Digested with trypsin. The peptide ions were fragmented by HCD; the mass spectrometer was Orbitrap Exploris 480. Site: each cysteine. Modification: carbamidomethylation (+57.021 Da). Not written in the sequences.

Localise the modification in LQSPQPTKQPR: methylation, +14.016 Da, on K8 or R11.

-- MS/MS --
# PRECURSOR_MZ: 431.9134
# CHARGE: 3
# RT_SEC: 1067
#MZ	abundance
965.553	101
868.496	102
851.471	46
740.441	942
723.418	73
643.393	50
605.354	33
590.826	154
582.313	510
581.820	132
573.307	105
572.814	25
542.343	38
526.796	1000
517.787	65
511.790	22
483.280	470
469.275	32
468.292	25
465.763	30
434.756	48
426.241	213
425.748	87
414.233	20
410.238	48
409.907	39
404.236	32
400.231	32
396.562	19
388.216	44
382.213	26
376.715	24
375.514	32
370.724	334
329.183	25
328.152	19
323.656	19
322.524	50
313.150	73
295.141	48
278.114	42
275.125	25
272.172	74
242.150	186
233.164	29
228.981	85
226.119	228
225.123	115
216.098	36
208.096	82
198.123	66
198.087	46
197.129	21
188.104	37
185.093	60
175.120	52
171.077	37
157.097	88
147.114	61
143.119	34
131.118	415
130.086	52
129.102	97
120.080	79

It is on K8, making the peptide LQSPQPTK[Methyl]QPR. Evidence: y1 at 175.120, y2 at 272.172 and y3 at 400.231. Fits K8. Does not fit R11.

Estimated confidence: 90%
Fragment assignments: internal SP-CO 157.097, y1 175.120, internal SP 185.093, internal QS-CO 188.104, internal QS-H2O 198.087, internal PQ-CO 198.123, internal QS 216.098, b2-NH3 225.123, internal PQ 226.119, b2 242.150, y2 272.172, internal QSP-H2O 295.141, internal QSP 313.150, y8 3+ 322.524, b3 329.183, y6 2+ 370.724, y3 400.231, y7-H2O 2+ 425.748, b4 426.241, y7 2+ 434.756, internal QPTK[Methyl] 469.275, y8 2+ 483.280, b9 2+ 511.790, y9-H2O 2+ 517.787, y9 2+ 526.796, y4 542.343, y10-H2O 2+ 581.820, y10-NH3 2+ 582.313, y10 2+ 590.826, y5 643.393, y6-NH3 723.418, y6 740.441, y7-NH3 851.471, y7 868.496, y8 965.553